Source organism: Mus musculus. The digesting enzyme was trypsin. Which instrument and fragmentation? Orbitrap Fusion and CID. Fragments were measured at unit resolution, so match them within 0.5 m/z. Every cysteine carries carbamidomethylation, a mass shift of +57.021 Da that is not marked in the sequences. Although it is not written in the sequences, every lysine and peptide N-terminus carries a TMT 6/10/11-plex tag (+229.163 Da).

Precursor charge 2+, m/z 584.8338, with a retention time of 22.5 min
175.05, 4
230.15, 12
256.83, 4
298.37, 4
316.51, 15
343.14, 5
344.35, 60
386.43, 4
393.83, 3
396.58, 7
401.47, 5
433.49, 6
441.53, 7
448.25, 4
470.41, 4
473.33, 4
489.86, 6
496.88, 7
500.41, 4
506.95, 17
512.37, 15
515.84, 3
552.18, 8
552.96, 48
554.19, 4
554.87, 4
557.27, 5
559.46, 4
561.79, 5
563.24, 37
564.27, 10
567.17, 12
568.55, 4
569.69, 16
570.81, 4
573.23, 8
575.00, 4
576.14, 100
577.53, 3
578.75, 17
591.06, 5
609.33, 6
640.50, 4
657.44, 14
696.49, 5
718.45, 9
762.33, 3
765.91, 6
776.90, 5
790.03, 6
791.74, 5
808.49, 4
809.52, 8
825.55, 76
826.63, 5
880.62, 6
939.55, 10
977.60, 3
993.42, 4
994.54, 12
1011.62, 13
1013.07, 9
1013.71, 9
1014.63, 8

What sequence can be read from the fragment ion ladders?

The precursor appears at m/z 584.8338 with charge 2+; its neutral mass is 1167.653 Da.

Series: y; read from: C-terminus; start: water plus a proton (19.018):
y1 175.05: +156.03 = R
y 473.33: +298.28 = a gap that this step does not resolve
y 657.44: +184.11 = a gap that could be A + L/I, or P + S
y 825.55: +168.11 = a gap that could be A + P
Subtract the last y ion from the whole peptide (MH+): 343.11 = N with the terminal +229.16

b-ion series, N-terminus onward, starting at 1.007 (a proton):
b1 344.35: +343.34 = N with the terminal +229.16
b3 512.37: +168.02 = a gap that could be A + P
b4 609.33: +96.96 = P
b5 696.49: +87.16 = S
b6 809.52: +113.03 = L/I
b7 880.62: +71.10 = A
b8 994.54: +113.92 = N
Last b ion to MH+ minus water: 156.11 = R

These singly charged ions give only part of the sequence: N<168.02>PSLANR. Each L may be isoleucine.

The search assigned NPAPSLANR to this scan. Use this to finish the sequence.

- PA: calculated 168.090, observed 168.02
Calculated mass 1167.656 Da; observed 1167.653 Da.

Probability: 99%
Peak assignments: y1 175.05, y3-NH3 343.14, b1 344.35, y4 473.33, b3 512.37, precursor-H2O++ 576.14, b4 609.33, y6 657.44, b5 696.49, y8-NH3 808.49, b6 809.52, y8 825.55, y8 iso1 826.63, b7 880.62, b8-NH3 977.60, b8 994.54